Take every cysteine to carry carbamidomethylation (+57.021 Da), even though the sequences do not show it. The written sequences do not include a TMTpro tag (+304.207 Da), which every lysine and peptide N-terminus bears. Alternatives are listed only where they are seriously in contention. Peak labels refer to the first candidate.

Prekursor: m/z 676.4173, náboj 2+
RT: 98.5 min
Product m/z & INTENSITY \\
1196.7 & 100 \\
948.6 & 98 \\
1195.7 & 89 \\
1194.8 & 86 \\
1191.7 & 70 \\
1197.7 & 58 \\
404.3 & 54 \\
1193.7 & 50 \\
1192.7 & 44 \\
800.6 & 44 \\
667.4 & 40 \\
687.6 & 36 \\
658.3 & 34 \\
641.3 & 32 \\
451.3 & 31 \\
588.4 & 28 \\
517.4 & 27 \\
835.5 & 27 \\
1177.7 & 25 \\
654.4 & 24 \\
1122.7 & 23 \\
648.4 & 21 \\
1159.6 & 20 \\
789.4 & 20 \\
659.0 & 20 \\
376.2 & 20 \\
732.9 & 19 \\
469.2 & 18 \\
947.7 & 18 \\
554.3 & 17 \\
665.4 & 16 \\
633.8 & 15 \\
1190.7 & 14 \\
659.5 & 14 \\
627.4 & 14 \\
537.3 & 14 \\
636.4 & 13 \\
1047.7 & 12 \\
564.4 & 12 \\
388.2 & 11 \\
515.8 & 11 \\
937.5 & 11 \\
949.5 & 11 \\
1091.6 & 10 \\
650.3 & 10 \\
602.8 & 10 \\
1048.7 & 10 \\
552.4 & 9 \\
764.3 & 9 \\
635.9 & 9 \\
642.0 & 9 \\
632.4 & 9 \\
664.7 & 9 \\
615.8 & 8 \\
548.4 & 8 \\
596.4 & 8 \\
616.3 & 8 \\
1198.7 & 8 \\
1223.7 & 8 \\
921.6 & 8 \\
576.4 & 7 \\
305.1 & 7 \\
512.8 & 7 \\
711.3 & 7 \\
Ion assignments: 552.4 y4, 665.4 y5, 835.5 y7, 948.6 y8, 404.3 b1, 517.4 b2, 588.4 b3, 687.6 b4, 800.6 b5, 947.7 b6, 1177.7 b8, 388.2 y3-NH3, 648.4 y5-NH3, 1159.6 b8-H2O, 376.2 a1, 667.4 parent-H2O++, 949.5 y8 iso1
First choice: VLAVLFTER - high, 99%
Theoretical neutral mass: 1350.8196 Da; Explained intensity: 33%; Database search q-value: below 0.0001

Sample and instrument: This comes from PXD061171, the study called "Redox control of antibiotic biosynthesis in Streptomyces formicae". The sample was obtained from Streptomyces formicae. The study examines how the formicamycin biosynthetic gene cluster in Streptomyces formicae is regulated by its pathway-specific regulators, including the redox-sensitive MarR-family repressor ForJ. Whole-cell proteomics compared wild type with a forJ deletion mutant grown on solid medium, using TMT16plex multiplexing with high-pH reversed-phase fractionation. Conditions of this sample: material: whole-cell biomass; medium: SFM agar; time: 5 days growth. Protein digestion was performed with trypsin. The measurements used Orbitrap Eclipse as the mass spectrometer and CID for fragmentation. Low-resolution MS/MS; allow 0.5 m/z on fragment masses.